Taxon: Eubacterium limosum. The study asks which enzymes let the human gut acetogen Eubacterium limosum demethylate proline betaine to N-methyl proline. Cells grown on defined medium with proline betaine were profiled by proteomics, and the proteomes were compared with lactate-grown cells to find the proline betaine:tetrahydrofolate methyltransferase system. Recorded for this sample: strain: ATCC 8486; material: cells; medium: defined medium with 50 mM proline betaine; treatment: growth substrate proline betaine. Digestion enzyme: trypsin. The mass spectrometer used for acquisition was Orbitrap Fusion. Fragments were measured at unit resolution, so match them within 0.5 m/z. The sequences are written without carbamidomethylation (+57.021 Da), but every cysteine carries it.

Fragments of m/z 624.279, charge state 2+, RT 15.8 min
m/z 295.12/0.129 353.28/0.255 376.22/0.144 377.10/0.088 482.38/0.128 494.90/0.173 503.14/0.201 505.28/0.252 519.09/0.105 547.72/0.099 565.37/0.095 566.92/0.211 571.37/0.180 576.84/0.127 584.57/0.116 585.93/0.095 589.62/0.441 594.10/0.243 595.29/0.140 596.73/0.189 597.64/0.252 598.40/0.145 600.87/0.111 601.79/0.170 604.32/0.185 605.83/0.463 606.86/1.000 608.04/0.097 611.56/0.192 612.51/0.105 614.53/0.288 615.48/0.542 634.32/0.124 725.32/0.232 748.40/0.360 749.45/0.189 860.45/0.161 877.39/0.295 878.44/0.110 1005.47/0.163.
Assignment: ELQENEESNR [99%]
Modifications: none; Chemical formula: C48H78N16O23; Theoretical neutral mass: 1246.5426 Da; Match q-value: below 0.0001; Neutral mass: 1246.543 Da
Peak labels: precursor-H2O++ 615.48, y6 748.40, y7 877.39, b3-H2O 353.28, y4 505.28, b6-H2O 725.32, y6 13C 749.45, y8 1005.47, y3 376.22, y5 634.32, y7 13C 878.44